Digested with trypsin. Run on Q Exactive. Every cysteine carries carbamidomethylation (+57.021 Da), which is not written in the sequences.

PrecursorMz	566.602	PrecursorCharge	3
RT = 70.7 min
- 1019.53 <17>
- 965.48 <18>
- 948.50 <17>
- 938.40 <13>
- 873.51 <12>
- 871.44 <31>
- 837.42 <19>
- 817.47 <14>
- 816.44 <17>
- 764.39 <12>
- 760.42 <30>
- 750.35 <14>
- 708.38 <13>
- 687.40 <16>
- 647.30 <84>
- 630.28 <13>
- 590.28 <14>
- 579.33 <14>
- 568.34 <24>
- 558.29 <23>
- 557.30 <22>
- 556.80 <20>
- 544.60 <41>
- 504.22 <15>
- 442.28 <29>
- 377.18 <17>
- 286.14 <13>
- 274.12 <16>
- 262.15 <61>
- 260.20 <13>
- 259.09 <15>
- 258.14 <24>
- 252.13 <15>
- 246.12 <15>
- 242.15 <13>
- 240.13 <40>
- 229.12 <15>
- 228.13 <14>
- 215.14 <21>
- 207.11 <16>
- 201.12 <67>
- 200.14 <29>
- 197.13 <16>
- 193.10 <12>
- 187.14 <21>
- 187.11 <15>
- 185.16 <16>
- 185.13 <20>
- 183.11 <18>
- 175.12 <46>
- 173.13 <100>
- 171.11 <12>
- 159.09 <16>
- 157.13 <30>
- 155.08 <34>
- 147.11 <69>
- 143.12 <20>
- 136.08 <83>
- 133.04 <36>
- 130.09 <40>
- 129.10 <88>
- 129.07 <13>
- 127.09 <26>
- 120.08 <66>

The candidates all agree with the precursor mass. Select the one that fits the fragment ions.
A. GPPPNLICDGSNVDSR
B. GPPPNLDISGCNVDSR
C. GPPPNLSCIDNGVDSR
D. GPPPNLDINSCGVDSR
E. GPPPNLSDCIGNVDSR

E, GPPPNLSDCIGNVDSR.

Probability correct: 99%
Peak assignments: y1 (175.12), y2 (262.15), y3 (377.18), y5 (590.28), y6 (647.30), b2 (155.08), b3 (252.13), b9 (938.40), y6-NH3 (630.28), a2 (127.09), immonium C(cam) (133.04)